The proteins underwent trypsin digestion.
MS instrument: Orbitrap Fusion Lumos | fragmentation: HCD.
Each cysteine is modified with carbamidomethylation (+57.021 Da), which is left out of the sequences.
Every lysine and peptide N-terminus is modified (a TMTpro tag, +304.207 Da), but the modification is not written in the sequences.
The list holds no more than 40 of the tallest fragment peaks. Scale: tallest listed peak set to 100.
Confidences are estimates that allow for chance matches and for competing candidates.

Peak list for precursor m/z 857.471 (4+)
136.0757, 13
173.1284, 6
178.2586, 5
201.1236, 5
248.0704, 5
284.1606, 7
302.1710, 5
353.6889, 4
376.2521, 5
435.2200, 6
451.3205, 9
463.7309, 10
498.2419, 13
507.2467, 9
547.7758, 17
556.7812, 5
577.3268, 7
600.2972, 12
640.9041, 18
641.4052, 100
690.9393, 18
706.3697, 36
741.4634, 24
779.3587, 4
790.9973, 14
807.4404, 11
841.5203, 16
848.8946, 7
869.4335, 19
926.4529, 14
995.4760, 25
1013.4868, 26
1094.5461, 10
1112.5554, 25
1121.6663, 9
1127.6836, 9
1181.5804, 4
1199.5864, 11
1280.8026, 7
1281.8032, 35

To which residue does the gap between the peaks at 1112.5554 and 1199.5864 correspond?
A difference of 87.0310 is observed; it matches serine (S), residue mass 87.0320.

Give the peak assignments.
641.41 -> y6²⁺; 706.37 -> b4; 1281.80 -> y6; 1013.49 -> b7; 1112.56 -> b8; 995.48 -> b7-H2O; 741.46 -> y8²⁺; 869.43 -> b5; 690.94 -> y7²⁺; 841.52 -> y10²⁺; 791.00 -> y9²⁺; 926.45 -> b6; 136.08 -> imm(Y); 1199.59 -> b9; 1094.55 -> b8-H2O; 451.32 -> y1; 284.16 -> internal TVT-H2O; 577.33 -> b3; 173.13 -> internal TV-CO; 376.25 -> b1; 201.12 -> internal TV; 248.07 -> internal SC; 302.17 -> internal TVT; 1181.58 -> b9-H2O

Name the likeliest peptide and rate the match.
* ASNEYGSVSCTATLTVTVPTAEKK, 0.99

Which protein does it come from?
Isoform 2 of Titin (Ttn, A2ASS6-2), residues 4372 to 4395.

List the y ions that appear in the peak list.
y1, y6, y7, y8, y9 and y10.

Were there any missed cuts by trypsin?
1, on the C-terminal side of K23.

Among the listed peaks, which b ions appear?
b1, b3, b4, b5, b6, b7, b8 and b9.